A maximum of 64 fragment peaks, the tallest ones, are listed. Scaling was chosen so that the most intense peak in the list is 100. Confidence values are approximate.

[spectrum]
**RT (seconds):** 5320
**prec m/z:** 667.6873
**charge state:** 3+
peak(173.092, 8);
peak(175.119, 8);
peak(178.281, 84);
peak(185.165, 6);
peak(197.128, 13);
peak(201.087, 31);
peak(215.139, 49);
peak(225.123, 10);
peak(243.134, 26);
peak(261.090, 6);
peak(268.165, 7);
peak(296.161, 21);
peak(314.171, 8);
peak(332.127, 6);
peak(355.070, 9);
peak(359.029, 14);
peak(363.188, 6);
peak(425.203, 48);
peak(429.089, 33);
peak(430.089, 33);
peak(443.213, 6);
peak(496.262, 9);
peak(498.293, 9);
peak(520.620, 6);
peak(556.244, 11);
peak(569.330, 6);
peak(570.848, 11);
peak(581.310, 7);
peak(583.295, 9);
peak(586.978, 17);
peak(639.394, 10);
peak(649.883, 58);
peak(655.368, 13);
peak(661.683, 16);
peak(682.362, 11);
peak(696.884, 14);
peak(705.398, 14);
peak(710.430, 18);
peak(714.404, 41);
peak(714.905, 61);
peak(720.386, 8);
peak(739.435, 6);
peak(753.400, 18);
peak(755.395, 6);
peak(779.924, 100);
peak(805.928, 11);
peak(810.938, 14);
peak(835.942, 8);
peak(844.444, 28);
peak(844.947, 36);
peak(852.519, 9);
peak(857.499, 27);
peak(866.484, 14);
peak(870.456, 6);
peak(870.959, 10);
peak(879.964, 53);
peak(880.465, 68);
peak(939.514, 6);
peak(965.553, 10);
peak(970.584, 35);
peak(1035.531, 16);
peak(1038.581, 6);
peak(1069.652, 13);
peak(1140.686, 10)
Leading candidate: ELAEMEGTAVLFATHLLR, 99%
PTMs: none | Molecular formula: C89H145N23O27S | Theoretical neutral mass: 2000.0401 Da | Mass error: -0.0 ppm | Backbone bonds with an ion: 12 of 17 | Measured neutral mass: 2000.040 Da | Order not fixed by the main ion series: E1-L2, G7-T8, T14-L17
Explained peaks: int TA = 173.092, y1 = 175.119, int AE = 201.087, a2 = 215.139, b2-H2O = 225.123, b2 = 243.134, int EM = 261.090, b3-H2O = 296.161, b3 = 314.171, int AEM = 332.127, b4-H2O = 425.203, b4 = 443.213, b5-H2O = 556.244, y10++ = 570.848, y16+++ = 586.978, y5 = 639.394, y12++ = 649.883, precursor-H2O+++ = 661.683, y13-H2O++ = 705.398, y6 = 710.430, y13++ = 714.404, y13++ iso1 = 714.905, y14++ = 779.924, y15++ = 844.444, y15++ iso1 = 844.947, y7 = 857.499, y16-H2O++ = 870.959, y16++ = 879.964, y16++ iso1 = 880.465, y8 = 970.584, y9 = 1069.652, y10 = 1140.686

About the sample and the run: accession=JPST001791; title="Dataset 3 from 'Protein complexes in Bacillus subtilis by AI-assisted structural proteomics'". The sample originates from Bacillus subtilis subsp. subtilis str. 168. Conditions of this sample: strain: 168; material: cells, soluble proteome; treatment: in-cell crosslinking with DSSO; extract: crosslinked peptides enriched by cation exchange and size exclusion chromatography. The protease used was trypsin. The mass spectrometer used for acquisition was Orbitrap Fusion Lumos.